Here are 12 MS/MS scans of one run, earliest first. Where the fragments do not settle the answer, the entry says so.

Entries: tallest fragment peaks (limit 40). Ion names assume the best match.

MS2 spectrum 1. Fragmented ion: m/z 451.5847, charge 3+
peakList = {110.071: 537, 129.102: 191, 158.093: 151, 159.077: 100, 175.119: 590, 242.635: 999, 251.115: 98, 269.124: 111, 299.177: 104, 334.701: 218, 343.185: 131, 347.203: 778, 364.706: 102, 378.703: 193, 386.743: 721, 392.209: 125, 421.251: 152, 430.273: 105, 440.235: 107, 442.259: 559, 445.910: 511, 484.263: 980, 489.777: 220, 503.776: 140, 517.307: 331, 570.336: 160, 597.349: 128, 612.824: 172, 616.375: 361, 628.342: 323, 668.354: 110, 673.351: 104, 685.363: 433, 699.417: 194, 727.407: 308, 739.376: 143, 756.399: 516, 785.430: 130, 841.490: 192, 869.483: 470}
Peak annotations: 110.07 Imm-H | 158.09 y1-NH3 | 175.12 y1 | 242.64 y4²⁺ | 299.18 y5²⁺ | 343.19 b6²⁺ | 347.20 y3 | 378.70 b7²⁺ | 392.21 y7²⁺ | 445.91 p-NH3³⁺ | 484.26 y4 | 503.78 b9²⁺ | 570.34 b5 | 597.35 y5 | 612.82 y11²⁺ | 685.36 b6 | 739.38 b7-NH3 | 756.40 b7 | 841.49 a8 | 869.48 b8
Top candidate: KARVDDALHATR
Match confidence: 0.99
Other contenders: none found
Modified residues: none | Elemental formula: C56H97N21O18 | Mass error: +0.2 ppm | Protein: Chaperonin GroEL (groEL, B2UKV8) | Order not fixed by the main ion series: A2-D5, A10-T11
Likely co-fragmented peptide: ERVSGVVR, 2+, precursor 451.26. Ions: 517.31 y5 | 616.38 y6 | 628.34 b6 | 727.41 b7

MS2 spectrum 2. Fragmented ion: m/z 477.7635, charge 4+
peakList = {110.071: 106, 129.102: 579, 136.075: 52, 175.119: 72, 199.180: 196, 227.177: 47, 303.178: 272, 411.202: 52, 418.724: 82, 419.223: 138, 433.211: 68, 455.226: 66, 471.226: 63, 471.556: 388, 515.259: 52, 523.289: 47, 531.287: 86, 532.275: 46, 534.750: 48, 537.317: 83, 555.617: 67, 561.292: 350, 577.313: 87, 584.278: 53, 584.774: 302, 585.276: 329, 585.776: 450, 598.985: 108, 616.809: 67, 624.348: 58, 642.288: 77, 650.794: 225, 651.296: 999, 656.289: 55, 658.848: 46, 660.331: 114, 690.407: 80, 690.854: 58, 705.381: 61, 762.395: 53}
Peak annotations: 110.07 Imm-H | 175.12 y1 | 199.18 a2 | 227.18 b2 | 303.18 y2 | 531.29 y4 | 532.28 y13³⁺ | 561.29 y14³⁺ | 598.99 y15³⁺ | 660.33 y5 | 705.38 y11²⁺ | 762.40 y12²⁺
Top candidate: LLSANHLKENKELDQR
Match confidence: 0.99
Other contenders: none found
Modified residues: none | Elemental formula: C81H138N26O27 | Mass error: +1.3 ppm | Protein: SufBD protein (Amuc_0489, B2UNV7) | Order not fixed by the main ion series: H6-K11, L13-D14

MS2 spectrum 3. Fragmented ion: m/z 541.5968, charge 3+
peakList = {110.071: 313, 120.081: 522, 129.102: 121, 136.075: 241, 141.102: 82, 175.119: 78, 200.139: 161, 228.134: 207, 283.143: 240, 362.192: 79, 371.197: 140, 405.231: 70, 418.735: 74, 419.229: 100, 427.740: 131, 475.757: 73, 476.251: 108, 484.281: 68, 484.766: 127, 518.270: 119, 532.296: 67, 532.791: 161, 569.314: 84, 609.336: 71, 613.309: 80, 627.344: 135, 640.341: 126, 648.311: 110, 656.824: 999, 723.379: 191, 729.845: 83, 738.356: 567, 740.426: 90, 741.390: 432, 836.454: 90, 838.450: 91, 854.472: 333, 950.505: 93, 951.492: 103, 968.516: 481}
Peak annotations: 120.08 Imm-F | 136.08 Imm-Y | 175.12 y1 | 283.14 a2 | 518.27 y5 | 613.31 y10²⁺ | 648.31 y11-NH3²⁺ | 656.82 y11²⁺ | 729.85 y12-NH3²⁺ | 738.36 y12²⁺
Top candidate: FYSYRMEKGQTGR
Match confidence: 0.90
Other contenders: none found
Modified residues: none | Elemental formula: C71H107N21O21S | Mass error: +0.9 ppm | Protein: Laccase domain-containing protein (Amuc_1498, B2UL47) | Order not fixed by the main ion series: Y4-K8, G9-G12

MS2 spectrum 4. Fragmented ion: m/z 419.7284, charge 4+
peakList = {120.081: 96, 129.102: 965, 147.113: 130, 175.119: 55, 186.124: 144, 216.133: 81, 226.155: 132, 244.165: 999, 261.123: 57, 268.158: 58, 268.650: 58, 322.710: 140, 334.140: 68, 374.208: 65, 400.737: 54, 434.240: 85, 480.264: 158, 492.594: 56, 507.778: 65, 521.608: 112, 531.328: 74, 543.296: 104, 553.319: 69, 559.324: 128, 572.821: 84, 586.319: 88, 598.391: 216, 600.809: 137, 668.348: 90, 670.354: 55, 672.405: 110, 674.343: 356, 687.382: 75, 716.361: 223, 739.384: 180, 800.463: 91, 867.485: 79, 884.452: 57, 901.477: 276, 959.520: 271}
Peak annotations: 120.08 Imm-F | 175.12 y1 | 268.65 y4-NH3²⁺ | 334.14 int FDA | 434.24 y7²⁺ | 492.59 y12³⁺ | 507.78 y8²⁺ | 521.61 y13³⁺ | 543.30 y9²⁺ | 553.32 y4 | 600.81 y10²⁺ | 668.35 y5 | 674.34 y11²⁺ | 739.38 y6 | 867.49 y7
Top candidate: ISKFDAFKADQHIR
Match confidence: 0.99
Other contenders: none found
Modified residues: none | Elemental formula: C76H118N22O21 | Mass error: +0.2 ppm | Protein: DNA topoisomerase (ATP-hydrolyzing) (Amuc_0128, B2ULS8) | Order not fixed by the main ion series: Q11-I13
Likely co-fragmented peptide: IGKPYIQVDPK, 3+, precursor 419.91. Ions: 147.11 y1 | 244.17 y2 | 559.32 b5 | 586.32 y5 | 672.41 b6 | 800.46 b7 | 959.52 y8

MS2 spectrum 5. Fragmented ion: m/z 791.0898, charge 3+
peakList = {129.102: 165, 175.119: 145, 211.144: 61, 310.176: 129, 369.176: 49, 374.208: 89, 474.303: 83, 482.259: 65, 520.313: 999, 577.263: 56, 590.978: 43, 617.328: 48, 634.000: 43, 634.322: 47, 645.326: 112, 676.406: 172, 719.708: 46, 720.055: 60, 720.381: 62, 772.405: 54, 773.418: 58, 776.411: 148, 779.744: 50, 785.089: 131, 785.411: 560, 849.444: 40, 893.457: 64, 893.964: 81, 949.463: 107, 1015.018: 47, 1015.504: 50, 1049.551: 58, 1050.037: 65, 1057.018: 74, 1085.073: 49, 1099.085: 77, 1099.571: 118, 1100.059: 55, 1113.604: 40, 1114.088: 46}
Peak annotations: 175.12 y1 | 474.30 y4 | 720.38 b13²⁺ | 772.41 y14²⁺ | 776.41 b14-NH3²⁺ | 785.09 p-H2O³⁺ | 785.41 p-NH3³⁺ | 849.44 b15²⁺ | 949.46 b17²⁺ | 1015.02 y18²⁺ | 1049.55 b19²⁺ | 1057.02 y19-NH3²⁺ | 1099.09 b20²⁺
Top candidate: KLTEEARAAQNAREEAEVTVR
Match confidence: 0.90
Other contenders: none found
Modified residues: none | Elemental formula: C97H167N33O36 | Mass error: +9.4 ppm | Protein: Uncharacterized protein (Amuc_1473, B2UL22) | Order not fixed by the main ion series: K1-T3, E4-R7, A8-R13, A16-E17, V18-T19

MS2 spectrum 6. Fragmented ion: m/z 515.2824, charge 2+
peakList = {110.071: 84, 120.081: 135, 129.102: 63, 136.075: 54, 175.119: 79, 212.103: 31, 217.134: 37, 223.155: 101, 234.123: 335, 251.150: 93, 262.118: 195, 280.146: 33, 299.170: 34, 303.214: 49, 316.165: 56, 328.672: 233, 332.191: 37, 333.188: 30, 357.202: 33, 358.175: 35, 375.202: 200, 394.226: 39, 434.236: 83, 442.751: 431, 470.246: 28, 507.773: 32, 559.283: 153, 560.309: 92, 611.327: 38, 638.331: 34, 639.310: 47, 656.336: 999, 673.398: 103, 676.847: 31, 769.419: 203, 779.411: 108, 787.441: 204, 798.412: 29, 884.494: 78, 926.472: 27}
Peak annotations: 110.07 Imm-H | 129.10 y1-H2O | 136.08 Imm-Y | 223.16 a2 | 251.15 b2 | 779.41 y6
Top candidate: HLPQMLYK
Match confidence: 0.60
Other contenders: none of these 0.40
Likely co-fragmented peptide: NFLPPESAR, 2+, precursor 515.77. Ions: 175.12 y1 | 262.12 b2 | 333.19 y3 | 375.20 b3 | 559.28 y5 | 656.34 y6 | 769.42 y7

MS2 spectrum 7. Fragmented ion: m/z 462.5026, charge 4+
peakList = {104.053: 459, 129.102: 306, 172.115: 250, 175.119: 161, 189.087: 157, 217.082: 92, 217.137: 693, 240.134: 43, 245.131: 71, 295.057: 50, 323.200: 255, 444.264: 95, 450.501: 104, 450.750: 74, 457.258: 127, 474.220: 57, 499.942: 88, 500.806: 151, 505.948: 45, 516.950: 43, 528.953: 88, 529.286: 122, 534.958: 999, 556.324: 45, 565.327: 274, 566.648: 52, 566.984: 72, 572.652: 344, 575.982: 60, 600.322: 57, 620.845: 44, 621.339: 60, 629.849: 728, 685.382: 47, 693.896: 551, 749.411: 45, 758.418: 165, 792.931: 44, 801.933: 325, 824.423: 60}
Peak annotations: 104.05 Imm-M | 175.12 y1 | 189.09 int SE-CO | 217.08 int SE | 217.14 a2 | 245.13 b2 | 323.20 y4²⁺ | 444.26 y6²⁺ | 474.22 int SEKE | 500.81 y7²⁺ | 505.95 y11³⁺ | 534.96 y12³⁺ | 556.32 y8-H2O²⁺ | 565.33 y8²⁺ | 572.65 y13³⁺ | 600.32 int EWRK | 620.85 y9-H2O²⁺ | 621.34 y9-NH3²⁺ | 629.85 y9²⁺ | 685.38 y10-NH3²⁺ | 693.90 y10²⁺ | 749.41 y11-H2O²⁺ | 758.42 y11²⁺ | 792.93 y12-H2O²⁺ | 801.93 y12²⁺
Top candidate: MISEKEELLEWRKR
Match confidence: 0.99
Other contenders: none found
Modified residues: none | Elemental formula: C81H135N23O24S | Mass error: +2.3 ppm | Protein: 3'-5' exonuclease (Amuc_0573, B2UPD3) | Order not fixed by the main ion series: L9-E10, W11-K13

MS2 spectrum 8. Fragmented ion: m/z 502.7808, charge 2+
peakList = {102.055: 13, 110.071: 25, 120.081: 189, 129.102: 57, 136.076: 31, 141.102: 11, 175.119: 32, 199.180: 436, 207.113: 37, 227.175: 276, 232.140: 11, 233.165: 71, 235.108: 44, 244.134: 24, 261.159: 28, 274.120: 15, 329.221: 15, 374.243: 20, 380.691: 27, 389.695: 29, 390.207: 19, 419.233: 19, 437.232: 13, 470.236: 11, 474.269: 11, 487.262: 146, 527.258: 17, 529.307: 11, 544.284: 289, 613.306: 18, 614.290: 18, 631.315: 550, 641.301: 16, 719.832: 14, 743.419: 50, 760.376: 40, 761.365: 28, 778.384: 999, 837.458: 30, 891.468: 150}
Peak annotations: 120.08 Imm-F | 175.12 y1 | 199.18 a2 | 207.11 int FS-CO | 227.18 b2 | 232.14 y2 | 233.17 int LF-CO | 235.11 int FS | 244.13 y5²⁺ | 261.16 int LF | 374.24 b3 | 380.69 y8-H2O²⁺ | 389.70 y8²⁺ | 390.21 y4 | 437.23 y9-H2O²⁺ | 470.24 y5-NH3 | 487.26 y5 | 527.26 y6-NH3 | 544.28 y6 | 613.31 y7-H2O | 614.29 y7-NH3 | 631.32 y7 | 760.38 y8-H2O | 761.37 y8-NH3 | 778.38 y8 | 891.47 y9
Top candidate: ILFSGPSAGR
Match confidence: 0.50
Other contenders: LLFSGPSAGR 0.50

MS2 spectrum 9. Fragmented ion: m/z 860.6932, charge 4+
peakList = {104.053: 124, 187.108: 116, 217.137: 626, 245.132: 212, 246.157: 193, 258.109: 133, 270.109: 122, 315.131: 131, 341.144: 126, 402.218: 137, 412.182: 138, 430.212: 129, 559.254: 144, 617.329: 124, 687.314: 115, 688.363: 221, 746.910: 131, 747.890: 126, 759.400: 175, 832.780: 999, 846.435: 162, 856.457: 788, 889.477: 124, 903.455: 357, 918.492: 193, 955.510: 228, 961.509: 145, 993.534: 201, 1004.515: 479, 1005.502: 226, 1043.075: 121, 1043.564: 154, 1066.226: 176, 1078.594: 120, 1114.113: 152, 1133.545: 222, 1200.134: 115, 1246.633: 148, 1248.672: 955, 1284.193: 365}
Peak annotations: 104.05 Imm-M | 187.11 int SV | 217.14 a2 | 245.13 b2 | 246.16 y2 | 258.11 int EQ | 270.11 int PGD | 315.13 int GGAE | 402.22 a5 | 412.18 int PGDAA | 430.21 b5 | 559.25 b6 | 617.33 y5 | 687.31 b7 | 688.36 y6 | 759.40 y7 | 832.78 y25³⁺ | 846.44 y8 | 856.46 y26³⁺ | 889.48 y27³⁺ | 903.46 y9 | 918.49 y28³⁺ | 993.53 y19²⁺ | 1004.52 y10 | 1043.08 y20²⁺ | 1078.59 y21²⁺ | 1114.11 y22²⁺ | 1133.55 y11 | 1200.13 y24²⁺ | 1246.63 y12 | 1248.67 y25²⁺ | 1284.19 y26²⁺
Top candidate: MLGGAEQSVAPGDAAVAVRDGKILETGSAAELEAR
Match confidence: 0.99
Other contenders: none found
Modified residues: none | Elemental formula: C144H243N43O52S | Mass error: +0.7 ppm | Protein: Amidohydrolase (Amuc_1688, B2UM62) | Order not fixed by the main ion series: M1-L2, G3-A5, G12-D13, A17-I23, E31-E33, A34-R35

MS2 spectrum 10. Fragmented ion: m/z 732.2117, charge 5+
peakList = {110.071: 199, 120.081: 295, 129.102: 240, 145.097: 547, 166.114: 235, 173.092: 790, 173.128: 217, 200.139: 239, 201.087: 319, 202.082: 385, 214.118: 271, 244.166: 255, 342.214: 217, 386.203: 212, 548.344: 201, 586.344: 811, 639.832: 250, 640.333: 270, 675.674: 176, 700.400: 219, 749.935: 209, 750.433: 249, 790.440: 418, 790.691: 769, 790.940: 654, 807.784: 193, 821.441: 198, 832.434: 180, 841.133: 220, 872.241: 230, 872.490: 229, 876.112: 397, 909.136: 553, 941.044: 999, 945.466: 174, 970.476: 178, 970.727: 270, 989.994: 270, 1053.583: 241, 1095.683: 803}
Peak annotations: 110.07 Imm-H | 120.08 Imm-F | 145.10 a2 | 166.11 y2²⁺ | 173.09 b2 | 214.12 int VN | 244.17 a3 | 386.20 b4 | 586.34 y10²⁺ | 700.40 y12²⁺ | 749.94 y13²⁺ | 750.43 y13²⁺ M+1 | 807.78 y22³⁺ | 941.04 y17²⁺ | 1053.58 y29³⁺
Top candidate: TAVNIPEGKNLVGAFHQPSVVVIDPTTLVTLDRR
Match confidence: 0.90
Other contenders: none found
Modified residues: none | Elemental formula: C163H270N46O49 | Mass error: +4.7 ppm | Protein: 3-dehydroquinate synthase (aroB, B2URF8) | Order not fixed by the main ion series: T1-A2, V3-N4, P6-V12, G13-Q17, P18-V21, I23-D24, P25-D32

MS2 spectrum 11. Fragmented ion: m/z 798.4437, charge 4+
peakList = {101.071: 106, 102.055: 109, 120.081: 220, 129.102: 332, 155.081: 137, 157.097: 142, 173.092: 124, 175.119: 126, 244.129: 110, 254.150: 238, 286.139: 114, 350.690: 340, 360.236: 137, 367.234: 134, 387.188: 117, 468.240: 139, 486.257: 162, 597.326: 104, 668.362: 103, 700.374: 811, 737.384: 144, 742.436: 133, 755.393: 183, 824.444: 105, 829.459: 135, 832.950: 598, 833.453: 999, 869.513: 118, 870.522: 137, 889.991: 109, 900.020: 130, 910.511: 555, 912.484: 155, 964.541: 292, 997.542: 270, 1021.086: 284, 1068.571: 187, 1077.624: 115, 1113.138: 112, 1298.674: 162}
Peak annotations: 101.07 Imm-Q | 102.06 Imm-E | 129.10 a2 | 155.08 int PG | 157.10 b2 | 175.12 y1 | 254.15 int PGV | 286.14 b3 | 350.69 y7²⁺ | 360.24 y3 | 367.23 int IPGV | 387.19 b4 | 468.24 b5-H2O | 486.26 b5 | 597.33 int PGVITE | 700.37 y7 | 824.44 y17-NH3²⁺ | 832.95 y17²⁺ | 833.45 y17²⁺ M+1 | 910.51 y9 | 997.54 y10 | 1068.57 y11 | 1298.67 y13
Top candidate: VGETVVIKITNMQIPGVITEASPIPGADGKR
Match confidence: 0.90
Other contenders: none found
Modified residues: none | Elemental formula: C140H240N38O44S | Mass error: +0.8 ppm | Protein: HlyD family efflux transporter periplasmic adaptor subunit (Amuc_0694, B2UPZ6) | Order not fixed by the main ion series: V1-G2, V6-I14, P15-I18, T19-E20, P23-I24, P25-D28, G29-K30

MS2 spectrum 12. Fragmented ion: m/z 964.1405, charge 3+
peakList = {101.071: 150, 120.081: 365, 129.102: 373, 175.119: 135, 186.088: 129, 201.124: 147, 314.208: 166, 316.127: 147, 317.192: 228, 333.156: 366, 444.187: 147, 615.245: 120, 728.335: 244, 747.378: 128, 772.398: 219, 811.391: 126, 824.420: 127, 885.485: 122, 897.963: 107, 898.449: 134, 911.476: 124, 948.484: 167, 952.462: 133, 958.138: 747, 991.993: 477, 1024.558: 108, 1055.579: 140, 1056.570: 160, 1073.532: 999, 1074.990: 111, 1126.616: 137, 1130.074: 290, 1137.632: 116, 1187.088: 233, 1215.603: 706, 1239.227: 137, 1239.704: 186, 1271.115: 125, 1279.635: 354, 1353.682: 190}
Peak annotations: 101.07 a1 | 120.08 Imm-F | 175.12 y1 | 186.09 b2 | 316.13 b3-NH3 | 317.19 y3 | 333.16 b3 | 444.19 b4-NH3 | 615.25 b6-NH3 | 728.34 b7-NH3 | 747.38 y7 | 824.42 y15²⁺ | 897.96 y16²⁺ | 948.48 y17²⁺ | 958.14 p-H2O³⁺ | 991.99 y18²⁺ | 1073.53 y19²⁺ | 1130.07 y20²⁺ | 1187.09 y21²⁺ | 1215.60 y22²⁺ | 1271.12 y23-NH3²⁺ | 1279.64 y23²⁺
Top candidate: QGFQGNIYSTFATRDLCQLMLADAAR
Match confidence: 0.75
Other contenders: QGFQGNIYSTFATRDLCQIMLADAAR 0.20

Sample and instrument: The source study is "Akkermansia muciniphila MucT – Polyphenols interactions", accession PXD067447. Species sampled: Akkermansia muciniphila ATCC BAA-835. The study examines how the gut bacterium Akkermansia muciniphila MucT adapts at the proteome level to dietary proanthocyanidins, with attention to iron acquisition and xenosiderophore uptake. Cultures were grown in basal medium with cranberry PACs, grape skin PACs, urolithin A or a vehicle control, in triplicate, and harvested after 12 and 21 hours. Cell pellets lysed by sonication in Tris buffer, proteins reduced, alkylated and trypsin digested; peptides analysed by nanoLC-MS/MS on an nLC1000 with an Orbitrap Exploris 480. Recorded for this sample: strain: MucT (ATCC BAA-835); material: cells; medium: basal medium; treatment: vehicle control; time: 21 h. Proteins were subjected to digestion with trypsin. Instrument: Orbitrap Exploris 480; fragmentation: HCD.